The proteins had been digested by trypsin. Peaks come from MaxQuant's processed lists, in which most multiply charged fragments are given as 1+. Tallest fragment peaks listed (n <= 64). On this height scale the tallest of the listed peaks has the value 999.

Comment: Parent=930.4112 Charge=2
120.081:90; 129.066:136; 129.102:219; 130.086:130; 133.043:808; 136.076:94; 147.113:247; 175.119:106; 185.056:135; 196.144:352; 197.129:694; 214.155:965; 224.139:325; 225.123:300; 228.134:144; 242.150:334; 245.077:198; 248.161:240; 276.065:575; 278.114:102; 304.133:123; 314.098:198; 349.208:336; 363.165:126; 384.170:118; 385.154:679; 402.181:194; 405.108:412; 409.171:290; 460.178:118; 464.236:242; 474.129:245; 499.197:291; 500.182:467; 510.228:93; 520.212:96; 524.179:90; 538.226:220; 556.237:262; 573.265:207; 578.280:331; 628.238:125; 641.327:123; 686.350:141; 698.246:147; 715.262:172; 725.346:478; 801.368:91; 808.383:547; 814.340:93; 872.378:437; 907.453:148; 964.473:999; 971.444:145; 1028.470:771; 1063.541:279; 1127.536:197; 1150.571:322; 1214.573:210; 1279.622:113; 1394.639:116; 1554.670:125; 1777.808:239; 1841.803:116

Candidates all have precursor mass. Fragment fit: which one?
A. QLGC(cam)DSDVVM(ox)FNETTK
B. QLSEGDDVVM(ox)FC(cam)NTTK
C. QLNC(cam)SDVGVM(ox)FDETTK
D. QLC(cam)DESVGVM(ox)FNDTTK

QLC(cam)DESVGVM(ox)FNDTTK, candidate D.

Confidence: 99%
Peak annotations: F immonium = 120.081, y1-18 = 129.102, y1-17 = 130.086, C(cam) immonium = 133.043, y1 = 147.113, a2 = 214.155, b2-18 = 224.139, b2-17 = 225.123, b2 = 242.150, internal DE = 245.077, y2 = 248.161, internal C(cam)D = 276.065, internal GVM(ox) = 304.133, y3 = 349.208, b3-18 = 384.170, b3-17 = 385.154, b3 = 402.181, internal C(cam)DE = 405.108, y4 = 464.236, b4-18 = 499.197, b4-17 = 500.182, internal M(ox)FND = 524.179, y5 = 578.280, b5-18 = 628.238, y6 = 725.346, y7-64 = 808.383, b7-18 = 814.340, y7 = 872.378, y8-64 = 907.453, y9-64 = 964.473, y8 = 971.444, y9 = 1028.470, y10-64 = 1063.541, y10 = 1127.536, y11-64 = 1150.571, y11 = 1214.573, y12-64 = 1279.622, y13-64 = 1394.639, y14-64 = 1554.670